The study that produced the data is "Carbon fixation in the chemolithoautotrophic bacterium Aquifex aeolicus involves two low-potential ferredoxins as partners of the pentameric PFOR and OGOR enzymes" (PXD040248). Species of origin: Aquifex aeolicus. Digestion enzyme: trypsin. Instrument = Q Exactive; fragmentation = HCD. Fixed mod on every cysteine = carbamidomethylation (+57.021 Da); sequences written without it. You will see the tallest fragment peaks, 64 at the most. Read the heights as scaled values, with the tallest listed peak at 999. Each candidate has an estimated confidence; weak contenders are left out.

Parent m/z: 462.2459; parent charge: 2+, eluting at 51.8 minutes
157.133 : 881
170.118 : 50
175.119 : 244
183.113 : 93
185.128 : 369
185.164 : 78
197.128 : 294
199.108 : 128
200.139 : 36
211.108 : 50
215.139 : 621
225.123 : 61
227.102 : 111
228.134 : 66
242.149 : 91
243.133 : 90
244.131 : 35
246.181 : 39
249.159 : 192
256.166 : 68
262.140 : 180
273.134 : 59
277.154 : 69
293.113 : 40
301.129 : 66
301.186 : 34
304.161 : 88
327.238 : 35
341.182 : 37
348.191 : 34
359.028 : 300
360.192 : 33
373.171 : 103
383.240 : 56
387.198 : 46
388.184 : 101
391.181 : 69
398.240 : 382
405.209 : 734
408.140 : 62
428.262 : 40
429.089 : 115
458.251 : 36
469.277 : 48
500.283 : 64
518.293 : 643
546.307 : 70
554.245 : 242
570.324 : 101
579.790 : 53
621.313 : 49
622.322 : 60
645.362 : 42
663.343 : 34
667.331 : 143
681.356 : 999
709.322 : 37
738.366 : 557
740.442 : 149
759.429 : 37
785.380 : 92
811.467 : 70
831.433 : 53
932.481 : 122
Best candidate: EIYLTER
Estimated confidence: 0.99
Modified residues: none
Molecular formula: C41H66N10O14
Precursor error: +1.4 ppm
Matched intensity: 38%
Bonds covered: 5 of 6
Protein: 2-dehydro-3-deoxyphosphooctonate aldolase (kdsA, O66496)
Location: 148-154
Measured neutral mass: 922.477 Da
Order not shown by the fragments: E1-I2
Interpreted peaks: 175.12 = y1, 304.16 = y2, 405.21 = y3, 518.29 = y4, 681.36 = y5, 341.18 = y5 2+, 243.13 = b2, 387.20 = y3-H2O, 500.28 = y4-H2O, 663.34 = y5-H2O, 225.12 = b2-H2O, 388.18 = b3-H2O, 215.14 = a2
Probably co-isolated: AIALYEDK/2 at m/z 461.75, with 185.13 = b2, 256.17 = b3, 262.14 = y2, 391.18 = y3, 554.25 = y4, 667.33 = y5, 738.37 = y6